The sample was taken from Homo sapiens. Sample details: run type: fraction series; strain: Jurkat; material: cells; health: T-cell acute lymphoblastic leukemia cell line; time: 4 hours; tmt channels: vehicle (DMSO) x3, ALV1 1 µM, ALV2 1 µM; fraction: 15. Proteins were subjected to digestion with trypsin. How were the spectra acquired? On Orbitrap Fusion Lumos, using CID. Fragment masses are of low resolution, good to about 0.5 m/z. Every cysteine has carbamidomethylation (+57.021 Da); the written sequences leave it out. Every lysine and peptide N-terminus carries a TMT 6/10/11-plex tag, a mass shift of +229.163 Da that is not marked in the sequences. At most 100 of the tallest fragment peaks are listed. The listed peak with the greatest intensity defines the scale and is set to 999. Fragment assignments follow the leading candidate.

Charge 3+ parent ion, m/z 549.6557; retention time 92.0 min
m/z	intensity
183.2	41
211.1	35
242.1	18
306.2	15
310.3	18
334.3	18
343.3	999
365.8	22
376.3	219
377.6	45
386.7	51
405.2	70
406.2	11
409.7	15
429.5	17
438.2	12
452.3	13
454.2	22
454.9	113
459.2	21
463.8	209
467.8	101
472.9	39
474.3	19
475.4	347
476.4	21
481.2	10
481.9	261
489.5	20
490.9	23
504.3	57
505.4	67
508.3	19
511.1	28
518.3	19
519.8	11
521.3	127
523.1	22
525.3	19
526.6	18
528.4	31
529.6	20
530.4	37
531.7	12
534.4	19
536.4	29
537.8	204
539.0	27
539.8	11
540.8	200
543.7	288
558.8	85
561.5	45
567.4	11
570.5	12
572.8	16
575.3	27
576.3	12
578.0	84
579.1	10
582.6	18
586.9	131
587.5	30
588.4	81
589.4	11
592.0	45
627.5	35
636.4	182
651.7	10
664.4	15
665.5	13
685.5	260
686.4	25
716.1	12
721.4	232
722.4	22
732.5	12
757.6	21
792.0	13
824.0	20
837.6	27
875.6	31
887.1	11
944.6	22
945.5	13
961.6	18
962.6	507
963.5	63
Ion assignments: y1 at 376.3 | y2 at 475.4 | y3 at 588.4 | y4 at 685.5 | y4^2 at 343.3 | y5^2 at 386.7 | y7^2 at 463.8 | y8^2 at 528.4 | b4 at 721.4 | b6 at 875.6 | b7 at 962.6 | b7^2 at 481.9 | b8^2 at 530.4 | b9^2 at 586.9 | b10^2 at 636.4 | y7-H2O^2 at 454.9 | b8-H2O^2 at 521.3 | b9-H2O^2 at 578.0 | b10-H2O^2 at 627.5 | parent-H2O^3 at 543.7 | y2 iso1 at 476.4 | y3 iso1 at 589.4 | y4 iso1 at 686.4 | b4 iso1 at 722.4 | b7 iso1 at 963.5
Suggested sequence: TFNEPGSPIVK (confidence 99%)
Molecular formula: C70[13C]8H125N15[15N]2O21
Calculated monoisotopic mass: 1645.9445 Da
Error: +0.5 ppm
Share of listed intensity explained: 70%
Backbone bonds with an ion: 7 of 10
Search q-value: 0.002
Precursor neutral mass: 1645.945 Da